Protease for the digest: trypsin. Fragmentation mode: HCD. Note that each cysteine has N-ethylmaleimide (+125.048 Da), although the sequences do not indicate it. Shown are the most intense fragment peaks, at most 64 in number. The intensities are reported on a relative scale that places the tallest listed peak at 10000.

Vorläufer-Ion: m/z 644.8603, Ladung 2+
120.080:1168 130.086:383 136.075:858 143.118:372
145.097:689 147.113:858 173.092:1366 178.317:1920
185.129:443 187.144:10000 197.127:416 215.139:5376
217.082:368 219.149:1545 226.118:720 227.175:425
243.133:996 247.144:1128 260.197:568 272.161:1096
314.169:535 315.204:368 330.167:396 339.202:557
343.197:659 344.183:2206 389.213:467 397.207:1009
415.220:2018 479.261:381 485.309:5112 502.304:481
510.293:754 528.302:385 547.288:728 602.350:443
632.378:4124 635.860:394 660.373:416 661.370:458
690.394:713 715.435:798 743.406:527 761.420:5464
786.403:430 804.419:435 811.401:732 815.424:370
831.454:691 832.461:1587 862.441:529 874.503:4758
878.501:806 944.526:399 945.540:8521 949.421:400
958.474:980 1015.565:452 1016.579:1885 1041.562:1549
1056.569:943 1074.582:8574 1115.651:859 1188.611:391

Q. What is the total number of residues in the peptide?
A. Its length is 11 residues.

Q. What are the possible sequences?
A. TLEALEFPQIK (99%)

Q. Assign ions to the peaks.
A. 187.144 = a2 | 1074.582 = y9 | 945.540 = y8 | 761.420 = y6 | 215.139 = b2 | 485.309 = y4 | 874.503 = y7 | 632.378 = y5 | 344.183 = b3 | 415.220 = b4 | 120.080 = imm. F | 397.207 = b4-18 | 243.133 = internal LE | 1056.569 = y9-18 | 147.113 = y1 | 510.293 = b5-18 | 226.118 = internal PQ | 260.197 = y2 | 339.202 = internal PQI | 314.169 = internal LEA | 743.406 = y6-18 | 185.129 = internal AL | 804.419 = b7 | 786.403 = b7-18 | 197.127 = b2-18 | 635.860 = precursor-18^2+ | 528.302 = b5 | 130.086 = y1-17

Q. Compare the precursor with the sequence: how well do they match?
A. Compared with the calculated m/z (644.8610), the error amounts to -1.1 ppm.

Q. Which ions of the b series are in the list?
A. b2, b3, b4, b5 and b7.

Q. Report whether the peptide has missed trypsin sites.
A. None were missed.

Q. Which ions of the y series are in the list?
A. y1, y2, y4, y5, y6, y7, y8 and y9.